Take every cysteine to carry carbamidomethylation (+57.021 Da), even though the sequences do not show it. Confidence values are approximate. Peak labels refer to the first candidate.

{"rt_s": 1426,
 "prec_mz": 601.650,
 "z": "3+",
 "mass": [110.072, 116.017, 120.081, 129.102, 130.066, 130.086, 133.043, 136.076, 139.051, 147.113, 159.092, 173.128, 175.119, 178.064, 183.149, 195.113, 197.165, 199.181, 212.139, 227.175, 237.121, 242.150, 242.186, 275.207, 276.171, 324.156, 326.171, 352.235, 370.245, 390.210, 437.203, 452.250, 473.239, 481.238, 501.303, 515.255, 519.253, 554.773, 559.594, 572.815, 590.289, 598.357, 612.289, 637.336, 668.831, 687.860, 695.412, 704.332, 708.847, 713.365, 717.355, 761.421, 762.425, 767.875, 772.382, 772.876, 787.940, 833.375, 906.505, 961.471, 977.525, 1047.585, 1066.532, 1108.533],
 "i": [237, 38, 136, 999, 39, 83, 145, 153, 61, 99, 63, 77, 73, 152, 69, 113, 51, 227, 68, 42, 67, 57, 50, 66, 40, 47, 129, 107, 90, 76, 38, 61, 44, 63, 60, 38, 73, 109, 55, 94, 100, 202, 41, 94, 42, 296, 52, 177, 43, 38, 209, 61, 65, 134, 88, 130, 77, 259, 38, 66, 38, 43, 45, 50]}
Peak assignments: y7 = 833.375; y12++ = 717.355; y6 = 704.332; imm(F) = 120.081; y13-NH3++ = 772.876; internal-PLD = 326.171; y9++ = 554.773; b3-H2O = 352.235; y5 = 590.289; b3 = 370.245; y13-H2O++ = 772.382; y3 = 390.210; y1 = 175.119; y4 = 519.253; y8 = 961.471; y8++ = 481.238; b6 = 695.412; y9 = 1108.533; b2 = 242.186; internal-PLDF = 473.239; y12-NH3++ = 708.847; y11++ = 668.831; y10++ = 612.289
Sequence: KLQPLDFKENAEQSR
Estimated probability: 99%
Modifications: none; Formula: C78H127N23O26; Matched intensity: 33%; Protein match: Antithrombin-III (SERPINC1, P01008); Position in protein: 201-215

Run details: In terms of species, the sample is from Homo sapiens. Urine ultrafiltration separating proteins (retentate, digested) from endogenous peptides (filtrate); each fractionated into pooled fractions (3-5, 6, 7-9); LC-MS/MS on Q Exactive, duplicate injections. Experimental condition: material: urine; clinical group: healthy; extract: protein fraction (ultrafiltration retentate, digested); fraction: fraction 7-9; method: LC-MS/MS, Q Exactive. Peptide fragmentation: HCD.